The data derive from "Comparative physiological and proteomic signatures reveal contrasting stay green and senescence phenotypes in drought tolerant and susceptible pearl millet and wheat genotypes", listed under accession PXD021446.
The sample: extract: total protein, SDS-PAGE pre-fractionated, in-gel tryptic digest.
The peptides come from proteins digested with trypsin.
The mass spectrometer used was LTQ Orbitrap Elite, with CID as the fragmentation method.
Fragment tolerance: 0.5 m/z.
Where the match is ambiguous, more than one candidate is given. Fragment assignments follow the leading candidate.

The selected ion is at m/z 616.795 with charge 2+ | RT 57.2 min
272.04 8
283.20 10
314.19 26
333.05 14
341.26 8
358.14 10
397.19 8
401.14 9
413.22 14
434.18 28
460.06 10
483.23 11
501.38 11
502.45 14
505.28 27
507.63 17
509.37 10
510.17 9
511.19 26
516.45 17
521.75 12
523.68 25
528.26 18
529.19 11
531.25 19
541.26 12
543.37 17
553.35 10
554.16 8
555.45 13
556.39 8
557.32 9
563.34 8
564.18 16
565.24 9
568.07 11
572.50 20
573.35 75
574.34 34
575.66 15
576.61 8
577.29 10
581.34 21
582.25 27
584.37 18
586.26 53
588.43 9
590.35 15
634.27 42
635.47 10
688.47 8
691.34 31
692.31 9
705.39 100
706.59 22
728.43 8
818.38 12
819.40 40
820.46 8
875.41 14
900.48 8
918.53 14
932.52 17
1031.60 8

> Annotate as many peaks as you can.
y4 at 434.18; y5 at 505.28; y6 at 634.27; y7 at 705.39; y8 at 818.38; y9 at 875.41; y10 at 932.52; b4 at 358.14; b6 at 528.26; b8 at 728.43; b10 at 900.48; y7-NH3 at 688.47; b3-H2O at 283.20; b4-NH3 at 341.26; b5-H2O at 397.19; b6-NH3 at 511.19; b7-H2O at 581.34; b7-NH3 at 582.25; y6 isotope at 635.47

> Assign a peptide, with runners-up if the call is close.
DANGGLAEATASR [very strong, 99%]

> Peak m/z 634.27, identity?
m/z 634.27 is assigned as y6, that is, the last 6 residues (EATASR), charge 1+.

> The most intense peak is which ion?
m/z 705.39, ion y7, the last 7 residues (AEATASR), charge 1+.

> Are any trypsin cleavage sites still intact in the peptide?
Count: 0.

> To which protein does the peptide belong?
Protein arginine N-methyltransferase 1 (CFC21_071392, A0A9R1KT08, Triticum aestivum), residues 11 to 23; the same sequence is also encoded elsewhere (other genes: 3).